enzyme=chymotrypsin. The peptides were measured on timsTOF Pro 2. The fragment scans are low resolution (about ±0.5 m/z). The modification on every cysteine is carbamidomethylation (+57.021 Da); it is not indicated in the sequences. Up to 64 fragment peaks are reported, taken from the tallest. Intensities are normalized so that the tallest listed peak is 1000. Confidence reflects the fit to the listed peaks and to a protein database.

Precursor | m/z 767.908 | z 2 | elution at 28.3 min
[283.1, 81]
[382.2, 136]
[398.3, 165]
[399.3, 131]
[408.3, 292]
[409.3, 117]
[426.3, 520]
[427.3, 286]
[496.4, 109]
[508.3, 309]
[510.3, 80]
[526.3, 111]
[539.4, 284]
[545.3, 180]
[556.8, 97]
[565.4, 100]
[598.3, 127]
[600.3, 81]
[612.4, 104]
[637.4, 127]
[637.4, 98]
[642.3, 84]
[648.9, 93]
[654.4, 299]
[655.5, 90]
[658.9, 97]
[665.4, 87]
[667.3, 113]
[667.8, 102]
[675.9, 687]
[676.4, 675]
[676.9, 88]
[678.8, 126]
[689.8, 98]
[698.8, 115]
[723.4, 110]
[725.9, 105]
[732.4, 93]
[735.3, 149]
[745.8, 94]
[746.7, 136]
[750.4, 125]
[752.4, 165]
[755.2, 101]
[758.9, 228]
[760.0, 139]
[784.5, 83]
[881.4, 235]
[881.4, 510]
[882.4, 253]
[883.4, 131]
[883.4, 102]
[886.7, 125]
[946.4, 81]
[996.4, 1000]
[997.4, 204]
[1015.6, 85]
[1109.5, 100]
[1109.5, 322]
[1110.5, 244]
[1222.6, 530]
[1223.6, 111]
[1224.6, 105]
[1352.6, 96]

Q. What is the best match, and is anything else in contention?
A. ALKLLDEDEIRGY (prob. 99%)

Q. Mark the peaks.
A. y4 508.3, y5 +E 637.4, y6 +D 752.4, y7 +E 881.4, y8 +D 996.4, y9 +L 1109.5, y10 +L 1222.6, y11++ +K 675.9, y12++ +L 732.4, b4 426.3, b5 +L 539.4, b6 +D 654.4, b4-H2O 408.3, a4 398.3, prec-H2O++ 758.9, b6 13C 655.5, y7 13C 882.4, y8 13C 997.4, y9 13C 1110.5, y10 13C 1223.6

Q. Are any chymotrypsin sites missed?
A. The peptide has 3, after L2, L4 and L5.

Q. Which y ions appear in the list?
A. y4, y5, y6, y7, y8, y9, y10, y11 and y12.

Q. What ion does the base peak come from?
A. The peak at m/z 996.4 comes from y8, that is, the last 8 residues (DEDEIRGY), charge 1+.